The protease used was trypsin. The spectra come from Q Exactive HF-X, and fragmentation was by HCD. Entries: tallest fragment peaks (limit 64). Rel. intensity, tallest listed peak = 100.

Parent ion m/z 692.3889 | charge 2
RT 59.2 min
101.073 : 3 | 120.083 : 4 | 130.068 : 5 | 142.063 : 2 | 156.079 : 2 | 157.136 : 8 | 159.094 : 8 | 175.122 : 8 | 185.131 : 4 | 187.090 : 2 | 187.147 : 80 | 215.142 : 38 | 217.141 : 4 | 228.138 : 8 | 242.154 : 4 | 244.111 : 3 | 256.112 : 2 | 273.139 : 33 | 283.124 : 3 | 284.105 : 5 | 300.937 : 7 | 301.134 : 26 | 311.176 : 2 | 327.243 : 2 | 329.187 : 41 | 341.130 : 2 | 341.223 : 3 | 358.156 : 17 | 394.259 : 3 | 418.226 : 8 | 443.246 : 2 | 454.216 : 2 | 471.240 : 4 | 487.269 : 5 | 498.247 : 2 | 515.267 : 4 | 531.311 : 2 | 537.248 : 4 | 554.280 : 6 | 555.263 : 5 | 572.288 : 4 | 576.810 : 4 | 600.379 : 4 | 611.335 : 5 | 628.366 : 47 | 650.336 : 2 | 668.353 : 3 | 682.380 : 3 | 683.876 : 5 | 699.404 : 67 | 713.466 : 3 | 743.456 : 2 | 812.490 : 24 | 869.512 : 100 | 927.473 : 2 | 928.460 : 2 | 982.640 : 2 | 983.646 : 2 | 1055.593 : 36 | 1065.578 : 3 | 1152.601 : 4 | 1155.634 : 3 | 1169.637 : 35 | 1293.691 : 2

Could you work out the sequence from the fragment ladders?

The precursor at m/z 692.3889, charge 2+, has a neutral mass of 1382.763 Da.

Take water plus a proton (19.018) as the start and read the y series from the C-terminus:
y1 175.122: +156.104 = R
y3 418.226: +243.104 = tentatively D + K, or D + Q, or E + N, or G + W, order unknown
y4 531.311: +113.085 = L/I
y5 628.366: +97.055 = P
y6 699.404: +71.038 = A
y7 812.490: +113.086 = L/I
y8 869.512: +57.022 = G
y9 1055.593: +186.081 = W
y10 1169.637: +114.044 = N
MH+ - last y ion: 214.13 = tentatively L/I + T, order unknown

b ions, from the N-terminus, starting at a proton (1.007):
b2 215.142: +214.135 = tentatively L/I + T, order unknown
b3 329.187: +114.045 = N
b4 515.267: +186.080 = W
b5 572.288: +57.021 = G

What the steps support is {214.135}NWGLAPL{243.104}R; they leave the rest open. Leu and Ile weigh the same, so both are written L.

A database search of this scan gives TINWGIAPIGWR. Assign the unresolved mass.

- TI: calculated 214.132, observed 214.135
- GW: calculated 243.101, observed 243.104
Peptide mass: 1382.746 Da (calculated).

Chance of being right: 99%
Marked peaks:
157.136: int IA-CO
159.094: imm. W
175.122: y(1)
185.131: int IA
187.147: a(2)
215.142: b(2)
228.138: int IN
242.154: int GIA
244.111: int WG
273.139: int NW-CO
301.134: int NW
311.176: b(3)-H2O
329.187: b(3)
358.156: int NWG
418.226: y(3)
471.240: int INWG
515.267: b(4)
531.311: y(4)
554.280: b(5)-H2O
555.263: b(5)-NH3
572.288: b(5)
576.810: y(10)-NH3^2
611.335: y(5)-NH3
628.366: y(5)
668.353: b(6)-NH3
682.380: y(6)-NH3
683.876: precursor-NH3^2
699.404: y(6)
812.490: y(7)
869.512: y(8)
1055.593: y(9)
1152.601: y(10)-NH3
1169.637: y(10)